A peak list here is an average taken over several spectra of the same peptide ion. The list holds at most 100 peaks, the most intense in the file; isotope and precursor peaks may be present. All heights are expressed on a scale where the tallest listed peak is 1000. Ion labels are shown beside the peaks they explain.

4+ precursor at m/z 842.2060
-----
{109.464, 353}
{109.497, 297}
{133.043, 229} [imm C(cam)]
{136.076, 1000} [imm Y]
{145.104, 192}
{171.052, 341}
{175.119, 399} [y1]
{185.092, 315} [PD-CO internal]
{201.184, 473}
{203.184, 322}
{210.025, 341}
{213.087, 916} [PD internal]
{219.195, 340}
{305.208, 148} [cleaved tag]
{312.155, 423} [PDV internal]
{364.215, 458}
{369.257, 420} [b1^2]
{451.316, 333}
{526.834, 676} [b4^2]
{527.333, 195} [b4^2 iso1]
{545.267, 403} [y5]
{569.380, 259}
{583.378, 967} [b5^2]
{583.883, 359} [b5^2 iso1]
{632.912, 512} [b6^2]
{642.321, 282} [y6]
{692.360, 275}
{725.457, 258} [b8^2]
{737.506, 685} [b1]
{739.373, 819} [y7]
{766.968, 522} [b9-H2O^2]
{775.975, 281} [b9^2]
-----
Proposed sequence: [iTRAQ8plex]-K[iTRAQ8plex]PAFLVQGTLYPDVIESC[Carbamidomethyl]PPPGTDR, probability 0.90
Modified residues: an iTRAQ 8-plex tag on the N-terminus, an iTRAQ 8-plex tag on K1 and carbamidomethylation on C18
Molecular formula: C138[13C]14H241N37[15N]2O44S
Calculated mass: 3364.7951 Da
Backbone bonds with an ion: 10 of 24
Order taken from the database: P2-F4, Q7-G8, L10-C18, P21-D24

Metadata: Material from Arabidopsis thaliana was analysed. Fragmentation | HCD.